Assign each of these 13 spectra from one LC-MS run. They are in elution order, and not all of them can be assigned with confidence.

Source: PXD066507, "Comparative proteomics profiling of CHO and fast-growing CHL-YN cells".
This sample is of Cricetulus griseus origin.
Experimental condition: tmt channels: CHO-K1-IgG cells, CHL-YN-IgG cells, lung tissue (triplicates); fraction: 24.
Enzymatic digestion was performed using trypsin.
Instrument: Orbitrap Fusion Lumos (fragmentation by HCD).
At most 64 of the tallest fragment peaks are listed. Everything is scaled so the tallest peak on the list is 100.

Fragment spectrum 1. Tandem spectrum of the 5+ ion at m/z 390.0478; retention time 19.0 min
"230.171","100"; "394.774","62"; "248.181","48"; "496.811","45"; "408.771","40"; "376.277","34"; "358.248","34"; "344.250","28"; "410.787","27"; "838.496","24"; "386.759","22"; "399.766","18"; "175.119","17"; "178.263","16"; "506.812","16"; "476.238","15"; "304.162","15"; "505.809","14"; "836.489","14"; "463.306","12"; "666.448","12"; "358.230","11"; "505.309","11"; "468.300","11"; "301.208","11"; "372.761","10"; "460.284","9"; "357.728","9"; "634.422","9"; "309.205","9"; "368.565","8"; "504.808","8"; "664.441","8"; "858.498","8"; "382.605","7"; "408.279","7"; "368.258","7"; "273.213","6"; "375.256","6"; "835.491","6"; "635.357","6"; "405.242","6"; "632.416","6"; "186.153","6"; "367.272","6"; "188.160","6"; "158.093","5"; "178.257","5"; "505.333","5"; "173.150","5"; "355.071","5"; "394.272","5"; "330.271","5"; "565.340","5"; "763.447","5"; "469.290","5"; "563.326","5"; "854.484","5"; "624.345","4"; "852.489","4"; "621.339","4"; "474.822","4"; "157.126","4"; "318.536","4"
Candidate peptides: {"(+229.16)-AGK(+229.16)THGDSK(+229.16)K(+229.16) at M+1": "near certain"}
Bonds covered: 9 of 9; Residues whose order the peaks leave open: none
Marked peaks: [(230.171, "cleaved tag"), (496.811, "y5++"), (408.771, "b4++"), (376.277, "y1"), (358.248, "b3++"), (410.787, "y3++"), (399.766, "b4-H2O++"), (505.809, "b6++"), (358.230, "b2"), (468.300, "y4++"), (301.208, "b1"), (273.213, "a1"), (367.272, "y2++"), (565.340, "y6++"), (563.326, "b7++"), (318.536, "b5+++")]

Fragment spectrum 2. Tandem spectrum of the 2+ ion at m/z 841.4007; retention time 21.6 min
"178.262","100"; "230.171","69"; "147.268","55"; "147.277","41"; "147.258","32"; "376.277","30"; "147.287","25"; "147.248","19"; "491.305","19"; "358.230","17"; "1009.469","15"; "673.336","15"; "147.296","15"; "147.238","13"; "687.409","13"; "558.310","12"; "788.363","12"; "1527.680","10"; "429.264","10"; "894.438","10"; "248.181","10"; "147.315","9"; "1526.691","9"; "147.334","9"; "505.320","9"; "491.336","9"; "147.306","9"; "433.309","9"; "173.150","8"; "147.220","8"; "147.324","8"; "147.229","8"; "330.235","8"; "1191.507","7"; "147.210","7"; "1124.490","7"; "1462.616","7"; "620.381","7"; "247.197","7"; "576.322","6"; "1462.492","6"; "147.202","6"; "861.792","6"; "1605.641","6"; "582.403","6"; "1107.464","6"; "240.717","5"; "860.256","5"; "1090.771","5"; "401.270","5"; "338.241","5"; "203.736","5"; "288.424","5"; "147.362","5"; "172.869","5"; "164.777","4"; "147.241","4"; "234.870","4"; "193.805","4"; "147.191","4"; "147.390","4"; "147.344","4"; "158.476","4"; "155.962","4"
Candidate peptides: {"(+229.16)-QAEN(+0.98)DSSNDDK(+229.16)": "near certain"}
Bonds covered: 7 of 10; Residues whose order the peaks leave open: S6-D9
Marked peaks: [(230.171, "cleaved tag"), (376.277, "y1"), (491.305, "y2"), (358.230, "b1"), (1009.469, "y7"), (673.336, "b4"), (558.310, "b3"), (788.363, "b5"), (429.264, "b2"), (894.438, "y6"), (330.235, "a1"), (1191.507, "b9"), (1124.490, "y8"), (1107.464, "y8-NH3"), (401.270, "a2")]

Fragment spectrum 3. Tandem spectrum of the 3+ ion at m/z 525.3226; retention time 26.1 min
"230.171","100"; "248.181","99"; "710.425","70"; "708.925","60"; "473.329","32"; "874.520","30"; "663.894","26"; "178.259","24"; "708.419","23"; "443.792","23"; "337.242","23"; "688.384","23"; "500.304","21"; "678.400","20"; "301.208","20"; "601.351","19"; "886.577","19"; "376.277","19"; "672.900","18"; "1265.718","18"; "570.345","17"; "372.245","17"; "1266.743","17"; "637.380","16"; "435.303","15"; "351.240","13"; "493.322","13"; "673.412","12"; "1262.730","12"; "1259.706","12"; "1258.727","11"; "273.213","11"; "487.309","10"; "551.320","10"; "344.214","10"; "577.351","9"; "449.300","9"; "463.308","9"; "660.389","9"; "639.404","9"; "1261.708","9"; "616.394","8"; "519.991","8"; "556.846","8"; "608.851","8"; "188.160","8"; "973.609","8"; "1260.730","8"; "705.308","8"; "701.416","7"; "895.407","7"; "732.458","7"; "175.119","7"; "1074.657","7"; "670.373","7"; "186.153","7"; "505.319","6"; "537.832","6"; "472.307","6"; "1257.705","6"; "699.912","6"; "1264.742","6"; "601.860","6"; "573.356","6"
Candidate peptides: {"(+229.16)-AADITTPK(+229.16)AAR at M+1": "long shot"}
Marked peaks: [(230.171, "cleaved tag"), (301.208, "b1"), (601.351, "y9++"), (372.245, "b2"), (673.412, "a5"), (273.213, "a1"), (487.309, "y7++"), (973.609, "y7"), (701.416, "b5"), (175.119, "y1"), (699.912, "b10++")]

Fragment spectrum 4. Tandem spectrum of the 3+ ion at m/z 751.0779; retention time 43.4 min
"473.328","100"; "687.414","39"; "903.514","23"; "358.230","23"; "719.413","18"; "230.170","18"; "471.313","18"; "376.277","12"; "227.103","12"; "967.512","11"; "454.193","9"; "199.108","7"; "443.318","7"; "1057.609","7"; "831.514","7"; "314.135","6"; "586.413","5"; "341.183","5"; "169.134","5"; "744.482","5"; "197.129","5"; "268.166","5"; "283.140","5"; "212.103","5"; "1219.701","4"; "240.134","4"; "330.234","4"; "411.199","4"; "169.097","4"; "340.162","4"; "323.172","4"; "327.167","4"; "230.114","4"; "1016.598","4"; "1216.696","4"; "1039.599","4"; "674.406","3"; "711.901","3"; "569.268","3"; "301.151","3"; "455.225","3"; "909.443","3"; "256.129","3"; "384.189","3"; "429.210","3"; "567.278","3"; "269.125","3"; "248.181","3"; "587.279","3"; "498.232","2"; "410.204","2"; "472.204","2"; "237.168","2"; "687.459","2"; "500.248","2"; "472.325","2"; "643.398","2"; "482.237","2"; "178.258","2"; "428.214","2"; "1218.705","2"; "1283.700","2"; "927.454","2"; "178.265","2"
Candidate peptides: {"AASAAGASPAATPVAPESGTIPK(+229.16)": "near certain"}
Bonds covered: 13 of 22; Residues whose order the peaks leave open: A1-S3, A5-G6, P9-T12, P13-A15, P16-E17
Marked peaks: [(473.328, "y2"), (230.170, "cleaved tag"), (376.277, "y1"), (227.103, "int(PE)"), (199.108, "int(TP)"), (1057.609, "y8"), (831.514, "y6"), (314.135, "int(PES)"), (586.413, "y3"), (341.183, "int(PAAT)"), (169.134, "int(PV-CO)"), (744.482, "y5"), (197.129, "int(PV)"), (268.166, "int(PVA)"), (283.140, "b4-H2O"), (212.103, "b3-H2O"), (240.134, "int(PAA)"), (411.199, "b6-H2O"), (169.097, "int(PA)"), (327.167, "int(ASPA)"), (230.114, "b3"), (1039.599, "y8-H2O"), (569.268, "b8-H2O"), (301.151, "b4"), (909.443, "b12-H2O"), (256.129, "int(ASP)"), (429.210, "b6"), (587.279, "b8"), (472.204, "int(PESGT)"), (237.168, "y2++"), (687.459, "y4"), (500.248, "b7"), (482.237, "b7-H2O"), (927.454, "b12")]

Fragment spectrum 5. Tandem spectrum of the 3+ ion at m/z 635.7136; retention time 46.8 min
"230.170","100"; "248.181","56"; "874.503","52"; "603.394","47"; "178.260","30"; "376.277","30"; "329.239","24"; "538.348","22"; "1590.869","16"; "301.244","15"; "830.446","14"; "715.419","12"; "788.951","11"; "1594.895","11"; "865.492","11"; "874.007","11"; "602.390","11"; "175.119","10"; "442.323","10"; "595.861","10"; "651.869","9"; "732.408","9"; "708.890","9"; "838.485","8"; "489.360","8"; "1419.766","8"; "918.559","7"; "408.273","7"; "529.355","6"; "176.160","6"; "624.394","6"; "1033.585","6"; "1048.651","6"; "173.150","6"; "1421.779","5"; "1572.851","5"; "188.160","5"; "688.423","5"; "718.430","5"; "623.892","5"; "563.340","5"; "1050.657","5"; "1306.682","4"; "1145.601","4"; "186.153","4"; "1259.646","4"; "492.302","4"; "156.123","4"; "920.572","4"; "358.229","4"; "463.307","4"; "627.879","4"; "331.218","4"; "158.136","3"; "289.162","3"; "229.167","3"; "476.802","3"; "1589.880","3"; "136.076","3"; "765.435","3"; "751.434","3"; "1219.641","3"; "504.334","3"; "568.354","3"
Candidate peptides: {"(+229.16)-VLSADDK(+229.16)N(+0.98)NIK(+229.16)": "near certain"}
Bonds covered: 9 of 10; Residues whose order the peaks leave open: A4-D5
Marked peaks: [(230.170, "cleaved tag"), (376.277, "y1"), (329.239, "b1"), (538.348, "y5++"), (301.244, "a1"), (830.446, "b6"), (715.419, "b5"), (788.951, "y10++"), (442.323, "b2"), (595.861, "y6++"), (651.869, "b8++"), (732.408, "y9++"), (708.890, "b9++"), (489.360, "y2"), (529.355, "b3"), (718.430, "y4"), (765.435, "b10++")]

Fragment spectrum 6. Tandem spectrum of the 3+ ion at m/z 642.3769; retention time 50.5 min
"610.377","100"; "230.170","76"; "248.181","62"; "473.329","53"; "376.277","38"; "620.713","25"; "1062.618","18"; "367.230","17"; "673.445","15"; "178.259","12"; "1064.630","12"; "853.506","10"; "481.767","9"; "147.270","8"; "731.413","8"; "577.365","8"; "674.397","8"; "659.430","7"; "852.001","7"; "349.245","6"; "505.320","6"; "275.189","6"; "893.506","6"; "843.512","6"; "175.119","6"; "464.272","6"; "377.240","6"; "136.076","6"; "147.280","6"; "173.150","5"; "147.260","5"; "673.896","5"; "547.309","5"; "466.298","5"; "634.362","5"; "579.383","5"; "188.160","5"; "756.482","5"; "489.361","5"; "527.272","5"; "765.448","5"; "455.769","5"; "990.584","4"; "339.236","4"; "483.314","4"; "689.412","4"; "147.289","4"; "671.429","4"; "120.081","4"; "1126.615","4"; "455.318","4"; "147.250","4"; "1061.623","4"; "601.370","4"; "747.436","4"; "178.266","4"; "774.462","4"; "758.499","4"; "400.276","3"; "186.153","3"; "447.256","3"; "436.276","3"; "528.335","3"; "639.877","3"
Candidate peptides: {"(+229.16)-HPLSTQC(+57.02)LVSVPK(+229.16) at M+1": "near certain"}
Bonds covered: 9 of 12; Residues whose order the peaks leave open: P2-L3, S4-T5, S10-V11
Marked peaks: [(230.170, "cleaved tag"), (473.329, "y2"), (376.277, "y1"), (367.230, "b1"), (577.365, "b3"), (659.430, "y4"), (893.506, "b6"), (527.272, "b7++"), (765.448, "b5"), (339.236, "a1"), (455.318, "y2-H2O"), (747.436, "b5-H2O"), (758.499, "y5"), (447.256, "b6++")]

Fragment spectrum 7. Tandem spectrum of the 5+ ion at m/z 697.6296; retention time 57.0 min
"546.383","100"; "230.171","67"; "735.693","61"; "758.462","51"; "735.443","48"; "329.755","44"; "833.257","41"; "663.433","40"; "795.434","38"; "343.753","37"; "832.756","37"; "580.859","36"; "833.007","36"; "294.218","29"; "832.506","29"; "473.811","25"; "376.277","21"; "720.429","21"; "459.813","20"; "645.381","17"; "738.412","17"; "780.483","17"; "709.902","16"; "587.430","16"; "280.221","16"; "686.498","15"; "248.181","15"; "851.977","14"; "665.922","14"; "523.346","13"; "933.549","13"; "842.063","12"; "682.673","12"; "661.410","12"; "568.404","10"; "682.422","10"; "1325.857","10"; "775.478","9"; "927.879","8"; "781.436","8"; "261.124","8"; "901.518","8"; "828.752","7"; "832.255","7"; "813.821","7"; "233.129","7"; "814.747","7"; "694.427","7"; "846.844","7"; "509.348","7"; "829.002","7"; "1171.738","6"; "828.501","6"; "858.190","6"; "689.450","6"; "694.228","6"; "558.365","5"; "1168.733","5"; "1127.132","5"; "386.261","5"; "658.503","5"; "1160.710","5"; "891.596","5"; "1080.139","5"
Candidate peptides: {"(+229.16)-K(+229.16)VPYVDEEGNLVK(+229.16)PLK(+229.16)PN(+0.98)GIK(+229.16)": "near certain"}
Bonds covered: 17 of 20; Residues whose order the peaks leave open: P3-Y4, P14-L15, G19-I20
Marked peaks: [(546.383, "y3"), (230.171, "cleaved tag"), (758.462, "y5"), (663.433, "y8++"), (795.434, "b10++"), (343.753, "b2++"), (580.859, "b6++"), (294.218, "b1++"), (473.811, "b4++"), (376.277, "y1"), (720.429, "b13+++"), (645.381, "b7++"), (738.412, "b9++"), (780.483, "int(PLK(+229.16)PN(+0.98))"), (709.902, "b8++"), (587.430, "b1"), (686.498, "b2"), (851.977, "b11++"), (523.346, "b5++"), (933.549, "y19+++"), (842.063, "y9++"), (661.410, "y4"), (568.404, "int(K(+229.16)PL)"), (1325.857, "y8"), (775.478, "y15+++"), (261.124, "int(PY)"), (901.518, "b12++"), (813.821, "y16+++"), (233.129, "int(PY-CO)"), (694.427, "parent-NH3^5 M+1"), (846.844, "y17+++"), (689.450, "y13+++"), (694.228, "parent-NH3^5"), (558.365, "y6++"), (658.503, "a2"), (1160.710, "b6"), (891.596, "y10++"), (1080.139, "b13++")]

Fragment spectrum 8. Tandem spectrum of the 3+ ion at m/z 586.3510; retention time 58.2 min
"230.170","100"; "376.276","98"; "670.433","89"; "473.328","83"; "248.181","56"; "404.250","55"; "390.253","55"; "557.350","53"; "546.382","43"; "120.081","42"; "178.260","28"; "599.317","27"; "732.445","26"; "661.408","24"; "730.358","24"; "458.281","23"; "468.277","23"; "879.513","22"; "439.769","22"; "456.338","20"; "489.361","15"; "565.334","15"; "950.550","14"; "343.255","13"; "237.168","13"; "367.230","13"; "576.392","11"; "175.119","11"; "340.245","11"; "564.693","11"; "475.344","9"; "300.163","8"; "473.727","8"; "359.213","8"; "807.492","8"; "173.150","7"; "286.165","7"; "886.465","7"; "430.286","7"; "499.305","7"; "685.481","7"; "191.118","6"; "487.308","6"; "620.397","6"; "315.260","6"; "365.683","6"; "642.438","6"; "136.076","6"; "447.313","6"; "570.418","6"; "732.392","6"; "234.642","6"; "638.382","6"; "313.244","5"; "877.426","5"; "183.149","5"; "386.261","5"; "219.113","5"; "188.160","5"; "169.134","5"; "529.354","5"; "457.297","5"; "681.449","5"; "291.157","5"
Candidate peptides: {"(+229.16)-K(+100.02)VIHAFADGLK(+229.16)": "very likely"}
Bonds covered: 10 of 10; Residues whose order the peaks leave open: none
Marked peaks: [(230.170, "cleaved tag"), (376.276, "y1"), (670.433, "b3"), (404.250, "b4++"), (557.350, "b2"), (546.382, "y3"), (120.081, "imm F"), (732.445, "y5"), (661.408, "y4"), (458.281, "b1"), (879.513, "y6"), (439.769, "b5++"), (489.361, "y2"), (950.550, "y7"), (807.492, "b4"), (430.286, "a1"), (191.118, "int(AF-CO)"), (642.438, "a3"), (219.113, "int(AF)"), (529.354, "a2")]

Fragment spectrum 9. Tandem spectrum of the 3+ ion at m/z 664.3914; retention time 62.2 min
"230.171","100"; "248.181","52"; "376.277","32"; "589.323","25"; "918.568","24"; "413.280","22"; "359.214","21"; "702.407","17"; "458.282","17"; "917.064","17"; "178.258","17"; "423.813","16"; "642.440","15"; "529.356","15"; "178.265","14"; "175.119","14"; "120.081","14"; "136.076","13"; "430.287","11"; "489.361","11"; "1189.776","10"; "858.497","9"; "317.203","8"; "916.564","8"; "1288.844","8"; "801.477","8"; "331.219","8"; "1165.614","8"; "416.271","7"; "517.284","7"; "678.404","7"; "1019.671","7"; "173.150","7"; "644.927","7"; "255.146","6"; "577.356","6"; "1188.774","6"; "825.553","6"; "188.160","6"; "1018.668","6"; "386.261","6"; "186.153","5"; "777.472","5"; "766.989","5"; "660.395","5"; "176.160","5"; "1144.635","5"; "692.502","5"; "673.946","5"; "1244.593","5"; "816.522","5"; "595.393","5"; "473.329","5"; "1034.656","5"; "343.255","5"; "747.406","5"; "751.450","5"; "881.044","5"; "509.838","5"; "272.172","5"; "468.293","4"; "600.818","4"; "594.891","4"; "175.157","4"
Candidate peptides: {"(+229.16)-SIFTVC(+57.02)LDK(+229.16)PVPR at M+1": "near certain"}
Bonds covered: 9 of 12; Residues whose order the peaks leave open: C6-D8, P10-V11
Marked peaks: [(230.171, "cleaved tag"), (413.280, "y5++"), (175.119, "y1"), (120.081, "imm F"), (430.287, "b2"), (317.203, "b1"), (1165.614, "b8"), (678.404, "b4"), (255.146, "y2-NH3"), (577.356, "b3"), (825.553, "y5"), (777.472, "b5"), (660.395, "b4-H2O"), (272.172, "y2"), (468.293, "y4")]

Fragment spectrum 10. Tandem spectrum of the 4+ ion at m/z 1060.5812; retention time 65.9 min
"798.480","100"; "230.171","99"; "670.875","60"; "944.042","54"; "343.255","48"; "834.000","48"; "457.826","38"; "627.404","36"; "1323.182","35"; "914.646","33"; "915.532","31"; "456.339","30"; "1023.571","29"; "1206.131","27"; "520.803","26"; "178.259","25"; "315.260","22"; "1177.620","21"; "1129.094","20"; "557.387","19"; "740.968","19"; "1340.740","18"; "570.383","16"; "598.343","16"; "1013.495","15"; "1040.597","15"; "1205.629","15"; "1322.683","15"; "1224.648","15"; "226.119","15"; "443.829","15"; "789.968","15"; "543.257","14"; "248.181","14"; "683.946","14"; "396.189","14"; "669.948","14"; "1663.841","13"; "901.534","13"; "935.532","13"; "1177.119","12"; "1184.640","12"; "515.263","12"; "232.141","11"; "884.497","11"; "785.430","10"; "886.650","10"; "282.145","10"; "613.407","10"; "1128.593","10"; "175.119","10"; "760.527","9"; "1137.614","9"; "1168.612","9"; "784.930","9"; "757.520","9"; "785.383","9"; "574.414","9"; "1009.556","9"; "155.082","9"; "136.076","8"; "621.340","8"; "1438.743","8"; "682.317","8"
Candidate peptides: {"(+229.16)-LITK(+229.16)PQNLNDAYGPPSNFLEIDVSNPQTVGVGR(+14.02)GR": "very likely"}
Bonds covered: 19 of 34; Residues whose order the peaks leave open: P5-Q6, P15-E20, I21-D22, S24-N25, P26-R33
Marked peaks: [(798.480, "b10++"), (230.171, "cleaved tag"), (670.875, "y13++"), (944.042, "b13++"), (343.255, "b1"), (834.000, "b11++"), (457.826, "b4++"), (627.404, "b7++"), (1323.182, "y25++ M+1"), (914.646, "b4"), (915.532, "b12++"), (456.339, "b2"), (1023.571, "y10-NH3"), (1206.131, "y23++ M+1"), (520.803, "y10++"), (315.260, "a1"), (1177.620, "y22++ M+1"), (1129.094, "y21++ M+1"), (557.387, "b3"), (740.968, "b9++"), (1340.740, "y13"), (570.383, "b6++"), (598.343, "y6-NH3"), (1040.597, "y10"), (1205.629, "y23++"), (1322.683, "y25++"), (1224.648, "y12-NH3"), (226.119, "int(PQ)"), (789.968, "b10-NH3++"), (543.257, "int(PPSNF)"), (683.946, "b8++"), (396.189, "int(PPSN)"), (935.532, "b13-NH3++"), (1177.119, "y22++"), (232.141, "y2"), (785.430, "y15++ M+1"), (886.650, "a4"), (282.145, "int(PPS)"), (1128.593, "y21++"), (175.119, "y1"), (1137.614, "y11-NH3"), (1168.612, "y22-NH3++"), (784.930, "y15++"), (155.082, "int(GP)"), (136.076, "imm Y"), (621.340, "y12++"), (1438.743, "y14-NH3"), (682.317, "int(PQNLND)")]

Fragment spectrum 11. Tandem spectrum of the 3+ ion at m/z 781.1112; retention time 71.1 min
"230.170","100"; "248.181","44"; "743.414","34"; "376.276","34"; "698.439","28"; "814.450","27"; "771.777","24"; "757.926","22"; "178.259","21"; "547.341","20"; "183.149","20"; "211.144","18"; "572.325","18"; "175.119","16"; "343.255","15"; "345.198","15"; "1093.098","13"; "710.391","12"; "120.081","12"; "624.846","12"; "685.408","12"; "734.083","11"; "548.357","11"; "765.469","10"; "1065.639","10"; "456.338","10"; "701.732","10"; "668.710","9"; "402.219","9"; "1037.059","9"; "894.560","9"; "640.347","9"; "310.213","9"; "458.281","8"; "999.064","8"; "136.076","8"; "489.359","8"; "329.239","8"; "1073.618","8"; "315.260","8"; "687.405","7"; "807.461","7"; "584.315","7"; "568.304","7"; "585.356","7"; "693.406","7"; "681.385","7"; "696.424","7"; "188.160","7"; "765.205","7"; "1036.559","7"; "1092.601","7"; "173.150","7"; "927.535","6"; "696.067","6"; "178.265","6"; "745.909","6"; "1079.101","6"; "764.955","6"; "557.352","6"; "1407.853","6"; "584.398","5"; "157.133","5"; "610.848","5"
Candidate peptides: {"(+229.16)-LGGQLPVVAISLSEYPPSGAR at M+1": "very likely", "(+229.16)-DLVADALDM(+15.99)LLPALERALR at M+1": "long shot"}
Bonds covered: 6 of 20; Residues whose order the peaks leave open: G2-Q4, P6-V7, V8-Y15, P16-A20
Marked peaks, taking the likeliest candidate: [(230.170, "cleaved tag"), (698.439, "b5"), (175.119, "y1"), (343.255, "b1"), (894.560, "b7"), (136.076, "imm Y"), (315.260, "a1"), (584.315, "y6"), (585.356, "b4")]

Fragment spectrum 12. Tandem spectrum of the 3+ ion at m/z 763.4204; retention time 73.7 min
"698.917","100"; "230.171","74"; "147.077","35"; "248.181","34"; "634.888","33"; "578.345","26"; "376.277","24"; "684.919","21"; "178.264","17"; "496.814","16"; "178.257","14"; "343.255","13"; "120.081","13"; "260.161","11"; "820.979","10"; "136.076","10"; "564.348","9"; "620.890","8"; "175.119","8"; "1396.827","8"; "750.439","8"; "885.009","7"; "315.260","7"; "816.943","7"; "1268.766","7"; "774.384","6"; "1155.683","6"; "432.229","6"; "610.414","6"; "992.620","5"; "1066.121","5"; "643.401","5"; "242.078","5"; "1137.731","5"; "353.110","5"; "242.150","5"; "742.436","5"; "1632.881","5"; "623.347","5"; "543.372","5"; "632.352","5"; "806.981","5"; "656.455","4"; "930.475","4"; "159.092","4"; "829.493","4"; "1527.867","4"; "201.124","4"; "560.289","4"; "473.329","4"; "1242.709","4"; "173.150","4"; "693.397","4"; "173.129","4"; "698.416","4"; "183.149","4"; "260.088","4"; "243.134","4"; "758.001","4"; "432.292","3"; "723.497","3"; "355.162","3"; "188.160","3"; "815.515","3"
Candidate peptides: {"(+229.16)-LYK(+229.16)EYLQMLQN(+0.98)GSLQ at M+1": "very likely"}
Bonds covered: 11 of 14; Residues whose order the peaks leave open: Y2-K3, N11-S13
Marked peaks: [(698.917, "b7++"), (230.171, "cleaved tag"), (147.077, "y1"), (634.888, "b6++"), (578.345, "b5++"), (496.814, "b4++"), (343.255, "b1"), (260.161, "y2"), (820.979, "b9++"), (136.076, "imm Y"), (1396.827, "b7"), (885.009, "b10++"), (315.260, "a1"), (1268.766, "b6"), (1155.683, "b5"), (992.620, "b4"), (242.078, "int(N(+0.98)GS-H2O)"), (242.150, "y2-H2O"), (1527.867, "b8"), (201.124, "int(SL)"), (173.129, "int(SL-CO)"), (260.088, "int(N(+0.98)GS)"), (243.134, "y2-NH3"), (432.292, "b3++")]

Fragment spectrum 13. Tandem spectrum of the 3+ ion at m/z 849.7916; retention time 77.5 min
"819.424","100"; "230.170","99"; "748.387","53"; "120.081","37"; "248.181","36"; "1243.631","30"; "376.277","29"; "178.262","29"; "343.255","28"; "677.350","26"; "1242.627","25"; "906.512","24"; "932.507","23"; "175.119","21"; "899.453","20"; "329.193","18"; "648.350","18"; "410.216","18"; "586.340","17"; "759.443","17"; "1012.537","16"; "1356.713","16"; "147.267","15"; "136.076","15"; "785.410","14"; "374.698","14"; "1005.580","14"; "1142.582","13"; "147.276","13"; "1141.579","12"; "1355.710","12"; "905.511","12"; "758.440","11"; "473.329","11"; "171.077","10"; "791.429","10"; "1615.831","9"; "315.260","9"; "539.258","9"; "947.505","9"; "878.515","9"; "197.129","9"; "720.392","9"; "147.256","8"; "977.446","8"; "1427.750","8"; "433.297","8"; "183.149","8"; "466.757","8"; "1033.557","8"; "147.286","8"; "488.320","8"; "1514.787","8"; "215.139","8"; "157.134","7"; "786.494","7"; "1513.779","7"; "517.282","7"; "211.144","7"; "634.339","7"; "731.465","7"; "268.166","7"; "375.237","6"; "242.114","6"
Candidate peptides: {"(+229.16)-LSSC(+57.02)AALTSALTELNHC(+57.02)LSLR at M+1": "very likely"}
Bonds covered: 16 of 20; Residues whose order the peaks leave open: S2-C4, S9-A10, S19-L20
Marked peaks: [(819.424, "b6"), (230.170, "cleaved tag"), (748.387, "b5"), (1243.631, "y10 M+1"), (343.255, "b1"), (677.350, "b4"), (1242.627, "y10"), (932.507, "b7"), (175.119, "y1"), (899.453, "y7"), (648.350, "y5"), (1012.537, "y8"), (1356.713, "y11 M+1"), (785.410, "y6"), (1142.582, "y9 M+1"), (1141.579, "y9"), (1355.710, "y11"), (791.429, "a6"), (315.260, "a1"), (720.392, "a5"), (1033.557, "b8"), (488.320, "y4"), (1514.787, "y13 M+1"), (1513.779, "y13"), (375.237, "y3")]